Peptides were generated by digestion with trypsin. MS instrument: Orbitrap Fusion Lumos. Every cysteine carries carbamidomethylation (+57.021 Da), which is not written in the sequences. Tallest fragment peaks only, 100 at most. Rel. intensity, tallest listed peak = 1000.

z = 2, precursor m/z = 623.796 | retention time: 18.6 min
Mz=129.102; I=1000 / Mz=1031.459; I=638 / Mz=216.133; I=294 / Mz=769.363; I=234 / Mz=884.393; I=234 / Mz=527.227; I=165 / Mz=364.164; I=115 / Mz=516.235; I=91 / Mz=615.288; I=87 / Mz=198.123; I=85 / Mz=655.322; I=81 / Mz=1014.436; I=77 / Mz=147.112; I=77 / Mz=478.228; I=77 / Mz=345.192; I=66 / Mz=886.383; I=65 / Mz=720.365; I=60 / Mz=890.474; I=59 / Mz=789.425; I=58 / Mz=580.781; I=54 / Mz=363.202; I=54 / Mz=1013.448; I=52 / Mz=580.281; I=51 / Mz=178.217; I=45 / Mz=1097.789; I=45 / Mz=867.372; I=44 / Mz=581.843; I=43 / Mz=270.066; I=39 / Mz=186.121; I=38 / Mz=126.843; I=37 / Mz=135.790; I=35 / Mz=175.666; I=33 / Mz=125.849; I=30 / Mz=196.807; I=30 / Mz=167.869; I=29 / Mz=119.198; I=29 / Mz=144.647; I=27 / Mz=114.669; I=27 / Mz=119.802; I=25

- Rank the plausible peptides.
  SKFDNKYGCK 99%

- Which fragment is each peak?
  147.112 = y1; 364.164 = y3; 527.227 = y4; 655.322 = y5; 769.363 = y6; 884.393 = y7; 1031.459 = y8; 516.235 = y8²⁺; 580.281 = y9²⁺; 216.133 = b2; 363.202 = b3; 478.228 = b4; 720.365 = b6; 129.102 = y1-H2O; 867.372 = y7-NH3; 1013.448 = y8-H2O; 1014.436 = y8-NH3; 198.123 = b2-H2O; 345.192 = b3-H2O; 615.288 = precursor-NH3²⁺; 580.781 = y9²⁺ isotope

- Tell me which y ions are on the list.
  y1, y3, y4, y5, y6, y7, y8 and y9.

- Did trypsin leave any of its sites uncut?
  n = 2; after K2 and K6.

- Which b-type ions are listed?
  b2, b3, b4 and b6.